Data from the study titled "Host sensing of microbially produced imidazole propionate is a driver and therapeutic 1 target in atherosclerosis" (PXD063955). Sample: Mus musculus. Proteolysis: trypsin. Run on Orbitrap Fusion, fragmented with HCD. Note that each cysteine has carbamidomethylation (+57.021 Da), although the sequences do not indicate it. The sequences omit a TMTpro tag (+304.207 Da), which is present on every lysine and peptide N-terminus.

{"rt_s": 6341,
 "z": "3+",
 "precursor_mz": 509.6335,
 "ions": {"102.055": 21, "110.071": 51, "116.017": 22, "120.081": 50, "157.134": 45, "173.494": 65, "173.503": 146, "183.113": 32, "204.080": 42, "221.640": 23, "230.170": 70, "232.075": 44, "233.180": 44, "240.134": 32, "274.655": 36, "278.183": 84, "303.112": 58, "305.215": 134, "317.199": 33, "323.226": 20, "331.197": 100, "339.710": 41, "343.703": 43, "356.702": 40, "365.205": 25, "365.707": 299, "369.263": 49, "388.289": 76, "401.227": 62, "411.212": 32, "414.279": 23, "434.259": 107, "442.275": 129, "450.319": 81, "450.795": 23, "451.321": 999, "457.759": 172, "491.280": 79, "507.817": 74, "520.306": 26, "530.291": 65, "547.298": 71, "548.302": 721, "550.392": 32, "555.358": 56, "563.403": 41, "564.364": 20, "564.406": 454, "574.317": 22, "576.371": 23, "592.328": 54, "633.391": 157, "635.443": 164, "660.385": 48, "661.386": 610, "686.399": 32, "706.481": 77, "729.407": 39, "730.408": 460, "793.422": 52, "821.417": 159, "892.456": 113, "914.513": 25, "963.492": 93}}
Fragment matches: 451.321 (y1 +K), 564.406 (y2 +L), 635.443 (y3 +A), 706.481 (y4 +A), 434.259 (b1 +E), 491.280 (b2 +G), 548.302 (b3 +G), 661.386 (b4 +L), 821.417 (b5 +C), 892.456 (b6 +A), 963.492 (b7 +A), 530.291 (b3-H2O), 520.306 (a3), 633.391 (a4), 793.422 (a5), 204.080 (int. CA-CO), 232.075 (int. CA), 303.112 (int. CAA), 102.055 (immonium E), 305.215 (whole tag)
Candidate peptides:
1) EGGLCAALK [99%]
PTMs: only the fixed ones | Intensity explained: 59% | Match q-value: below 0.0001 | Observed mass: 1525.879 Da | Stretches of unproven order: none